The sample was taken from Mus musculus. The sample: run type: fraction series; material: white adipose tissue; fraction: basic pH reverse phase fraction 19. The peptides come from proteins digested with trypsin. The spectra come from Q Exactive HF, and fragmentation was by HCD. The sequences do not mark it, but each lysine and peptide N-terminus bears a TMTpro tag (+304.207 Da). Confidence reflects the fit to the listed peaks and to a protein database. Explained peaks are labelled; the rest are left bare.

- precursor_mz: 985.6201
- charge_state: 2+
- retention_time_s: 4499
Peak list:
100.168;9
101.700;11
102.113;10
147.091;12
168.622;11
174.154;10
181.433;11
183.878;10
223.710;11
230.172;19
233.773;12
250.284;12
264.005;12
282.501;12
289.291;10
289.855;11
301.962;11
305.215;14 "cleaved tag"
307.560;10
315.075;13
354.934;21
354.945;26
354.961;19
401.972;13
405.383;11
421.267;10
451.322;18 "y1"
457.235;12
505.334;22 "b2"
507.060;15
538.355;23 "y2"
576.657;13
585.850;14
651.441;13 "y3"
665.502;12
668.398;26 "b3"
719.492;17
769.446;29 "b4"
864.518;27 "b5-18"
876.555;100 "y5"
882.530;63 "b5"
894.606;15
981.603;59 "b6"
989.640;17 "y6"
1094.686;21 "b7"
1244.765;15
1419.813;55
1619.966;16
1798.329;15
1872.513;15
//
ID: SLYTLVLPQISK [very high]
PTMs: only the fixed ones | Theoretical neutral mass: 1969.2109 Da | Explained intensity: 45% | Bond coverage: 9 of 11 | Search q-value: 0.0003 | Protein match: FAST kinase domain-containing protein 4 (Tbrg4, Q91YM4) | Residues: 150-161 | Species: Mus musculus | Measured neutral mass: 1969.226 Da | Order taken from the database: S1-L2, P8-Q9